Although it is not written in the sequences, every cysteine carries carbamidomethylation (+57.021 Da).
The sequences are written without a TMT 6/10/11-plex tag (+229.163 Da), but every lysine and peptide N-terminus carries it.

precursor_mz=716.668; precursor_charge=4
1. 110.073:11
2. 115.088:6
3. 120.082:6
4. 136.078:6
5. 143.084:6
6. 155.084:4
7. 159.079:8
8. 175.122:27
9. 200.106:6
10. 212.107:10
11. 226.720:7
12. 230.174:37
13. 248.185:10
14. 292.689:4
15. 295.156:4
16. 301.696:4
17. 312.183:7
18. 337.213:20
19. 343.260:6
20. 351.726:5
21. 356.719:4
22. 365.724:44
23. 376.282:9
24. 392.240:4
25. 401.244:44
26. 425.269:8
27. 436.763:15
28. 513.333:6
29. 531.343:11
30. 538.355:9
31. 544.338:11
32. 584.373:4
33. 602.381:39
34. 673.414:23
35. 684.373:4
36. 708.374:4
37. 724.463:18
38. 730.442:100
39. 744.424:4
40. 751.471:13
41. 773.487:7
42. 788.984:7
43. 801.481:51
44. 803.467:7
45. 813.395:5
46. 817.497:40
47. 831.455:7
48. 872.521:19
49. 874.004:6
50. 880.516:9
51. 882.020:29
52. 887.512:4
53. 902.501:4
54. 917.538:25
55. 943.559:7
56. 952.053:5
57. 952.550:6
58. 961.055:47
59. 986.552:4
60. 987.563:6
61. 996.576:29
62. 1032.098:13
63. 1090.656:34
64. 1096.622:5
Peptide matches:
  LSTAAGAAASAEGEKPLENVILHR (confidence 0.99)
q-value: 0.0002; Observed mass: 2862.643 Da
Assignments:
110.073	imm H
115.088	AA-CO internal
143.084	AA internal
159.079	AS internal
175.122	y1
200.106	AAG internal
230.174	whole tag
295.156	y2-NH3
312.183	y2
343.260	b1
425.269	y3
513.333	b3-H2O
531.343	b3
538.355	y4
544.338	GEK internal
584.373	b4-H2O
602.381	b4
673.414	b5
724.463	y10^2+
730.442	b6
751.471	y6
773.487	a7
788.984	y11^2+
801.481	b7
817.497	y12^2+
872.521	b8
880.516	y7
882.020	y13^2+
887.512	b15^2+
917.538	y14^2+
943.559	b9
952.053	y15-H2O^2+
952.550	y15-NH3^2+
961.055	y15^2+
987.563	y16-H2O^2+
996.576	y16^2+
1032.098	y17^2+
1090.656	y9

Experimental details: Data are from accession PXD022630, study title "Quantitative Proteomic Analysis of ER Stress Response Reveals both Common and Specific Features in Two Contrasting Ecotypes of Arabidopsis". Sample species: Arabidopsis thaliana. The sample: material: whole seedlings. Digest: trypsin. Acquisition details: instrument Q Exactive, fragmentation HCD.